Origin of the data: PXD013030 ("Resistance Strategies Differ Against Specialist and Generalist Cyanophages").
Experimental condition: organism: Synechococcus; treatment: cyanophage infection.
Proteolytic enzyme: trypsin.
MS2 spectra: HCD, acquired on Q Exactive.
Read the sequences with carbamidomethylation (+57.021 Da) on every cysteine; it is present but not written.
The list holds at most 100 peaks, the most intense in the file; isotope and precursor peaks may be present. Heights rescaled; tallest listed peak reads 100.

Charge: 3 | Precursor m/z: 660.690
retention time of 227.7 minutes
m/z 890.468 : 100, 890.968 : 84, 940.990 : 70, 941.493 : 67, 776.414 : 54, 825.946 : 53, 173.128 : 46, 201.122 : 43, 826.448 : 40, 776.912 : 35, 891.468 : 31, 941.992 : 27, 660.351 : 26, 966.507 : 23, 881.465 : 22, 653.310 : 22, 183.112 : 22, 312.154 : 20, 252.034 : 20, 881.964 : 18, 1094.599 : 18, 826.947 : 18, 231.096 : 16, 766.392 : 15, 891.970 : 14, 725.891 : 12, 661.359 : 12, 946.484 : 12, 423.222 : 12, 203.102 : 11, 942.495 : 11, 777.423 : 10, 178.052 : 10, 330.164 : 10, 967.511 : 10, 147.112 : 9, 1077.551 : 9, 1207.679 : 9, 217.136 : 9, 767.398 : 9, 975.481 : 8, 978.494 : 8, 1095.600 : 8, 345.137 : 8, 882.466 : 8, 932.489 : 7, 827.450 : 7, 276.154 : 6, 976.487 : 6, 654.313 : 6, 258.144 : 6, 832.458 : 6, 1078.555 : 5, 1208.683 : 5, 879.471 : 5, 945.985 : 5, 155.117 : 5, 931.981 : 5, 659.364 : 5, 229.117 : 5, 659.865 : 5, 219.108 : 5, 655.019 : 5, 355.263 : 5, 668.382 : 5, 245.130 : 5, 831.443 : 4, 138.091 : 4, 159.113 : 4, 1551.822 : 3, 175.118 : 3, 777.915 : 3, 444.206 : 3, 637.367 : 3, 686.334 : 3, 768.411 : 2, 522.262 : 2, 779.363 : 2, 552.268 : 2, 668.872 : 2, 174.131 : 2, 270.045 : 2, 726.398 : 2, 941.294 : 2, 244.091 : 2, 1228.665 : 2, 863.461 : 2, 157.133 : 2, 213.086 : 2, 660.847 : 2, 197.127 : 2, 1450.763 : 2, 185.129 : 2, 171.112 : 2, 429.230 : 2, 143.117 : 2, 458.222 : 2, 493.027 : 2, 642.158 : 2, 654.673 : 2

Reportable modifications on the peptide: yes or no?
No, none to report.

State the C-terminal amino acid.
It is lysine (K).

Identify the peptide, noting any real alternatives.
1. VTEVTDQLKSLITEFEK (0.99)

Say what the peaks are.
y(1) at 147.112 | a(2) at 173.128 | a(2) iso1 at 174.131 | b(2)-H2O at 183.112 | b(2) at 201.122 | internal TE-CO at 203.102 | internal TE-H2O at 213.086 | internal EV at 229.117 | internal TE at 231.096 | internal DQ at 244.091 | y(2)-H2O at 258.144 | y(2) at 276.154 | b(3)-H2O at 312.154 | b(3) at 330.164 | internal TDQ at 345.137 | y(3) at 423.222 | b(4) at 429.230 | internal VTDQ at 444.206 | internal TDQL at 458.222 | y(4) at 552.268 | y(5) at 653.310 | y(5) iso1 at 654.313 | precursor-H2O+++ at 654.673 | precursor-NH3+++ at 655.019 | y(11)++ at 668.382 | y(12)++ at 725.891 | y(12)++ iso1 at 726.398 | y(6) at 766.392 | y(6) iso1 at 767.398 | y(13)++ at 776.414 | y(13)++ iso1 at 776.912 | y(14)++ at 825.946 | y(14)++ iso1 at 826.448 | y(14)++ iso2 at 826.947 | y(14)++ iso3 at 827.450 | y(7) at 879.471 | y(15)-H2O++ at 881.465 | y(15)-H2O++ iso1 at 881.964 | y(15)-H2O++ iso2 at 882.466 | y(15)++ at 890.468 | y(15)++ iso1 at 890.968 | y(15)++ iso2 at 891.468 | y(15)++ iso3 at 891.970 | y(16)-H2O++ at 931.981 | y(16)-NH3++ at 932.489 | y(16)++ at 940.990 | y(16)++ iso1 at 941.493 | y(16)++ iso2 at 941.992 | y(16)++ iso3 at 942.495 | y(8) at 966.507 | y(8) iso1 at 967.511 | y(9) at 1094.599 | y(9) iso1 at 1095.600 | y(10) at 1207.679 | y(10) iso1 at 1208.683 | y(12) at 1450.763 | y(13) at 1551.822